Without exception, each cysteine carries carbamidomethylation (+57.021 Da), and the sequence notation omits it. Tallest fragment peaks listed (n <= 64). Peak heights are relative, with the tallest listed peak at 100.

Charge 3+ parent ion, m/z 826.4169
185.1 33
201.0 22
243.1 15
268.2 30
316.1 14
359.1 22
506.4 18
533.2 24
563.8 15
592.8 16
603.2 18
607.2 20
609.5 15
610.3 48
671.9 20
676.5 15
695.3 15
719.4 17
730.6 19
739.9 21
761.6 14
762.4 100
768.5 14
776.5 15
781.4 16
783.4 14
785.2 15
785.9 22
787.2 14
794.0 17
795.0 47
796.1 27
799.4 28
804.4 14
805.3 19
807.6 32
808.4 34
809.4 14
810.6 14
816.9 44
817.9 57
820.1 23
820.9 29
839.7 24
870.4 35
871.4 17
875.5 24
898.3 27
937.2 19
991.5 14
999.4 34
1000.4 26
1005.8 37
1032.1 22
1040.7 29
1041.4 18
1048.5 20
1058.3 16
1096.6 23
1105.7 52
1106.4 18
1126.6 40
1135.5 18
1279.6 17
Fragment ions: 268.2 [y_2 +IK(+8.01)], 799.4 [y_7], 870.4 [y_8 +A], 999.4 [y_9 +E], 1135.5 [y_10 +K(+8.01)], 676.5 [y_12^2+ +SE], 533.2 [b_4], 783.4 [b_6 +NK(+8.01)], 898.3 [b_7 +D], 506.4 [b_8^2+ +I], 1126.6 [b_9 +D], 563.8 [b_9^2+], 607.2 [b_10^2+ +S], 671.9 [b_11^2+ +E], 739.9 [b_12^2+ +K(+8.01)], 804.4 [b_13^2+ +E], 875.5 [b_15^2+ +AA], 1005.8 [b_17^2+ +ME], 1105.7 [b_19^2+ +AE], 1032.1 [b_18-H2O^2+], 1096.6 [b_19-H2O^2+], 871.4 [y_8 iso1], 1000.4 [y_9 iso1]
Candidate: K(+8.01)R(+10.01)DDNK(+8.01)DIDSEK(+8.01)EAAMEAEIK(+8.01)
How sure: 99%
Alternative assignments: none
Elemental formula: C69[13C]30H167N17[15N]12O40S
Precursor error: -0.3 ppm
Explained intensity: 37%
Backbone bonds with an ion: 13 of 20
Protein: Transcription elongation regulator 1 (TCERG1, O14776)
Residues: 629-649
Organism: Homo sapiens

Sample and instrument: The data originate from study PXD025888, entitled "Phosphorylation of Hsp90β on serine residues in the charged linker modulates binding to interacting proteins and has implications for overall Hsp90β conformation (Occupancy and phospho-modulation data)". This one is from Homo sapiens. Data were collected on Orbitrap Fusion. Fragment tolerance: 0.5 m/z.